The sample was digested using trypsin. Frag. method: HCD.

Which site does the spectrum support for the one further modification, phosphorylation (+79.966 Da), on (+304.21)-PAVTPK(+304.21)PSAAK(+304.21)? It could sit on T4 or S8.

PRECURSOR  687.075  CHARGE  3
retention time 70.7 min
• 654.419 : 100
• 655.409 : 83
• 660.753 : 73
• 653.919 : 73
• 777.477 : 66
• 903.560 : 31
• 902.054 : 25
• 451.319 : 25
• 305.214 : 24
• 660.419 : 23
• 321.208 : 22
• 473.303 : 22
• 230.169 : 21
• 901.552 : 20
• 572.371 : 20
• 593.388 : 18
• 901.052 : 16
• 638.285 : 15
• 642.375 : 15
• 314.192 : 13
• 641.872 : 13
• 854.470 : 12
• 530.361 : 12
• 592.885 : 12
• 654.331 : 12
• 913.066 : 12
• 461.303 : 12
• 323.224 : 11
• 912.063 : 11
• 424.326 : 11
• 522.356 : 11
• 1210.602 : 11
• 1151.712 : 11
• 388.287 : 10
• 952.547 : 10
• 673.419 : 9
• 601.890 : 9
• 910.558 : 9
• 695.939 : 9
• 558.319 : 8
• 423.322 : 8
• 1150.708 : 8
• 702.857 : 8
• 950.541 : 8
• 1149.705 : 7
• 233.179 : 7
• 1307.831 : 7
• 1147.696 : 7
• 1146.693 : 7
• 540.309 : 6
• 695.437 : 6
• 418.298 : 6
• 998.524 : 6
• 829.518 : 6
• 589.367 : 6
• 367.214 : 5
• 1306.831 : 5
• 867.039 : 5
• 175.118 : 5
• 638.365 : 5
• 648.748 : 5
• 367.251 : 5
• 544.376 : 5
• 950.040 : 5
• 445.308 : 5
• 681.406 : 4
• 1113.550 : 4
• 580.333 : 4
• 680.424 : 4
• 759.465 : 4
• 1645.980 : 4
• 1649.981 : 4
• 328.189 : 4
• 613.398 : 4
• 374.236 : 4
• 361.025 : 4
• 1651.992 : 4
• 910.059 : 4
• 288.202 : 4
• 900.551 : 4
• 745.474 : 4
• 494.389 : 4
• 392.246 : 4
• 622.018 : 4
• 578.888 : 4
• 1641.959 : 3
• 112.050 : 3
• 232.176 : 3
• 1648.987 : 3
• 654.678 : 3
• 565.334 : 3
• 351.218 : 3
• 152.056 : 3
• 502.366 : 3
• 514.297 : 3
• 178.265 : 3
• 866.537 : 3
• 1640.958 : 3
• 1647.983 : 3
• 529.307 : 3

The site is T4, that is, (+304.21)-PAVT(+79.97)PK(+304.21)PSAAK(+304.21). Localization to T4 is in line with b6++ at 641.872, y7++ at 653.919 and y5 at 777.477; localization to S8 is not.

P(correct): 0.99
Fragment annotation: whole tag at 305.214 | a2 at 445.308 | y1 at 451.319 | b2 at 473.303 | y2 at 522.356 | a3 at 544.376 | b3 at 572.371 | b6-H3PO4++ at 592.885 | y3 at 593.388 | b6++ at 641.872 | b6++ M+1 at 642.375 | y7++ at 653.919 | precursor-H3PO4+++ at 654.419 | b4-H3PO4 at 655.409 | y4 at 680.424 | y8-H3PO4++ at 695.437 | y8-H3PO4++ M+1 at 695.939 | y5-H2O at 759.465 | y5 at 777.477 | y7 at 1306.831 | y7 M+1 at 1307.831